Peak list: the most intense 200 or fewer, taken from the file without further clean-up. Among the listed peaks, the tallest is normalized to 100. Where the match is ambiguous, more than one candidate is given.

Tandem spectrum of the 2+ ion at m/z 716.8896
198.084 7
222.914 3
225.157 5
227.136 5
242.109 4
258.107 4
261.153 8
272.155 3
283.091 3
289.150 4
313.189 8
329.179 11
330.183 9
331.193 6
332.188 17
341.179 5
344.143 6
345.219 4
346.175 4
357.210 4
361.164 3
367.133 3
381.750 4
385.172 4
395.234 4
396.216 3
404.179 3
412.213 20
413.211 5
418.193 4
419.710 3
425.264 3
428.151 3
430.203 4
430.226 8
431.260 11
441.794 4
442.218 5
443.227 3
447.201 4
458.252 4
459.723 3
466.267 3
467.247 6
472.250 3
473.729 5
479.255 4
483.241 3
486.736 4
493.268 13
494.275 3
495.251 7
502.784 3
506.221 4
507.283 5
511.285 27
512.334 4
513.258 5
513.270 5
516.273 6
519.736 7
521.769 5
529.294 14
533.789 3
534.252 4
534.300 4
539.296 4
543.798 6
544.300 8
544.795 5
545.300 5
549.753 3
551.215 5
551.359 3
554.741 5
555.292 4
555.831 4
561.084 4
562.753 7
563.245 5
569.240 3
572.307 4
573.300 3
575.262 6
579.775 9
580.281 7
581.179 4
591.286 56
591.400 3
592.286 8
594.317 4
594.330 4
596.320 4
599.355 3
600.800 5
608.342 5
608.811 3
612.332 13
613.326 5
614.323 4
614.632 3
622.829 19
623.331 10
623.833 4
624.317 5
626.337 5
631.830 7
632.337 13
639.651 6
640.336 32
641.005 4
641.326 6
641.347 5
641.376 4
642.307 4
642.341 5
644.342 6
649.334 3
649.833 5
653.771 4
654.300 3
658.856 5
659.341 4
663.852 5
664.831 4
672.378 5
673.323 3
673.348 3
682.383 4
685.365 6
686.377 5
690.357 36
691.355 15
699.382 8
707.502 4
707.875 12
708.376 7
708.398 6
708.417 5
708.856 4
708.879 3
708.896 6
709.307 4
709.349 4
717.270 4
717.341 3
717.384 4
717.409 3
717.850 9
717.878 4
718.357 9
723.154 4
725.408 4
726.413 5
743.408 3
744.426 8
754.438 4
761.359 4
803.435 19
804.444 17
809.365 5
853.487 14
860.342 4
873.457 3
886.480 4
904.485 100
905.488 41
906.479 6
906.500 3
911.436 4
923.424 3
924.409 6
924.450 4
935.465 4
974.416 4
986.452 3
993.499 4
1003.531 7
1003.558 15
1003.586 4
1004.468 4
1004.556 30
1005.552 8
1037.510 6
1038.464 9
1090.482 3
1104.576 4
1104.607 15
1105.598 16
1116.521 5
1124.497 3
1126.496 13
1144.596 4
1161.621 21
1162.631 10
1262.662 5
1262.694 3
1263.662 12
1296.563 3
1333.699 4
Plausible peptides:
1. VATGTVTIVC(cam)VANK (confidence 0.99)
Precursor mass error: -7.6 ppm
Bond coverage: 12 of 13
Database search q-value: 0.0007
Precursor neutral mass: 1431.765 Da
Specificity: one end was not made by the enzyme
Order not shown by the fragments: N13-K14
Marked peaks:
261.153  y2
272.155  b3
329.179  b4
332.188  y3
412.213  b5-18
430.226  b5
431.260  y4
493.268  y9-18(2+)
511.285  b6-18
529.294  b6
543.798  y10-18(2+)
544.300  y10-17(2+)
572.307  y11-18(2+)
591.286  y5
592.286  y5 M+1
612.332  b7-18
622.829  y12-18(2+)
623.331  y12-18(2+) M+1
623.833  y12-18(2+) M+2
631.830  y12(2+)
658.856  y13-17(2+)
673.323  y6-17
690.357  y6
691.355  y6 M+1
707.875  p-18(2+)
708.376  p-18(2+) M+1
725.408  b8-18
803.435  y7
804.444  y7 M+1
886.480  y8-18
904.485  y8
905.488  y8 M+1
1003.558  y9
1104.607  y10
1144.596  y11-17
1161.621  y11
1162.631  y11 M+1
1262.662  y12
1333.699  y13

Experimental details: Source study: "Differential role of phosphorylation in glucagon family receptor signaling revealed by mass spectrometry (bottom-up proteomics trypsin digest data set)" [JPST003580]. Species sampled: Homo sapiens. Sample conditions: strain: FreeStyle 293-F; material: cells; treatment: GIP (1-42); dose: 1 µM; time: 10 min. Enzymatic digestion was performed using trypsin.